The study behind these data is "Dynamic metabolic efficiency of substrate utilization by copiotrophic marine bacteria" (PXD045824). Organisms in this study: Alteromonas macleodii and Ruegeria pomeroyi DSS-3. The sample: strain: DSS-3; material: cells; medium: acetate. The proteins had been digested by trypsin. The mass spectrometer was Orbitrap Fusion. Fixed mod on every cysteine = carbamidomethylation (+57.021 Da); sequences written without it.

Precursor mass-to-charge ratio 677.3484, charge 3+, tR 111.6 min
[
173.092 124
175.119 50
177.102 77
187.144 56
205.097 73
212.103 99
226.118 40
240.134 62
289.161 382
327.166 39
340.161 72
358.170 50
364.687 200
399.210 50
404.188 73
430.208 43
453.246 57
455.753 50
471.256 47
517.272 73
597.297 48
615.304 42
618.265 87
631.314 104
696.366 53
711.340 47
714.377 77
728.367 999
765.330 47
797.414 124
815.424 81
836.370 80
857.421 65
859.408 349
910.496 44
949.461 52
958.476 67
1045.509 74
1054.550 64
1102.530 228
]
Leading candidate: TAGGALSGVTIGSVMPNLDGGR
P(correct): 0.99
Modifications: none
Calculated monoisotopic mass: 2029.0262 Da
Mass error: -1.4 ppm
Share of listed intensity explained: 83%
Bond coverage: 16 of 21
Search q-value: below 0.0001
Protein: Porin domain-containing protein (SPO2290, Q5LR41)
Position in protein: 168-189
Organism: Ruegeria pomeroyi
Measured neutral mass: 2029.023 Da
Annotation: 175.119 (y1 +R), 289.161 (y3 +GG), 404.188 (y4 +D), 517.272 (y5 +L), 631.314 (y6 +N), 728.367 (y7 +P), 364.687 (y7++), 859.408 (y8 +M), 430.208 (y8++), 958.476 (y9 +V), 1045.509 (y10 +S), 1102.530 (y11 +G), 173.092 (b2 +TA), 358.170 (b5 +GGA), 471.256 (b6 +L), 615.304 (b8 +SG), 714.377 (b9 +V), 815.424 (b10 +T), 711.340 (y7-NH3), 212.103 (b3-H2O), 340.161 (b5-H2O), 453.246 (b6-H2O), 597.297 (b8-H2O), 696.366 (b9-H2O), 797.414 (b10-H2O), 910.496 (b11-H2O), 1054.550 (b13-H2O)